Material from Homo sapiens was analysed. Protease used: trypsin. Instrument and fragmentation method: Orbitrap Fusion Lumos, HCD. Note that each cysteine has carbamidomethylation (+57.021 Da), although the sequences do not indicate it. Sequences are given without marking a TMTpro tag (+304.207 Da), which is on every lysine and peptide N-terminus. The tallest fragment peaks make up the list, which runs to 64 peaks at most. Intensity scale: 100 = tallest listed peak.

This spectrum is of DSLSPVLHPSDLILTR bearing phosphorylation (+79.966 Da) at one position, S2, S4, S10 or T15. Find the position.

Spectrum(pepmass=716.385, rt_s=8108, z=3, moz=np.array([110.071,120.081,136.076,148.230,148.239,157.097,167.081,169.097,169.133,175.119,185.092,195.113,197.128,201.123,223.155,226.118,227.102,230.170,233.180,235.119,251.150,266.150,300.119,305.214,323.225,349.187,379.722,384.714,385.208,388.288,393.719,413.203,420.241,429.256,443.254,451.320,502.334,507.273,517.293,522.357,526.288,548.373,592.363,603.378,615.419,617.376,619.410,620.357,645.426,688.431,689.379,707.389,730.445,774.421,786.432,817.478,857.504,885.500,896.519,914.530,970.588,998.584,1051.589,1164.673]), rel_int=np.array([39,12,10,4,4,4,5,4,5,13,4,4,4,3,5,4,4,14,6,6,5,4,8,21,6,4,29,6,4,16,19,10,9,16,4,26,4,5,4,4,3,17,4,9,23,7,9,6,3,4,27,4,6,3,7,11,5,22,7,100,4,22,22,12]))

Localized to S4: DSLS[+79.9663]PVLHPSDLILTR. A modification at S4 accounts for b2 at 507.273 and b3 at 620.357, whereas one at S2 does not. Looking at y8 at 914.530, y9 at 1051.589 and y10 at 1164.673, the match is with S4, not with S10. Judged by y5 at 615.419, y8 at 914.530 and y9 at 1051.589, the fit is to S4 and not to T15.

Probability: 99%
Fragment ions:
- 110.07: immonium H
- 157.10: int. PS-CO
- 167.08: int. PS-H2O
- 169.13: int. PV-CO
- 175.12: y1
- 185.09: int. PS
- 197.13: int. PV
- 201.12: int. SL
- 223.16: int. LH-CO
- 235.12: int. HP
- 251.15: int. LH
- 300.12: int. PSD
- 305.21: intact tag
- 413.20: int. PSDL
- 420.24: b1
- 502.33: y4
- 507.27: b2
- 517.29: y9-H2O++
- 526.29: int. PSDLI
- 592.36: a3
- 615.42: y5
- 620.36: b3
- 689.38: b4-H3PO4
- 730.45: y6
- 774.42: b12-H3PO4++
- 786.43: b5-H3PO4
- 817.48: y7
- 885.50: b6-H3PO4
- 896.52: y8-H2O
- 914.53: y8
- 998.58: b7-H3PO4
- 1051.59: y9
- 1164.67: y10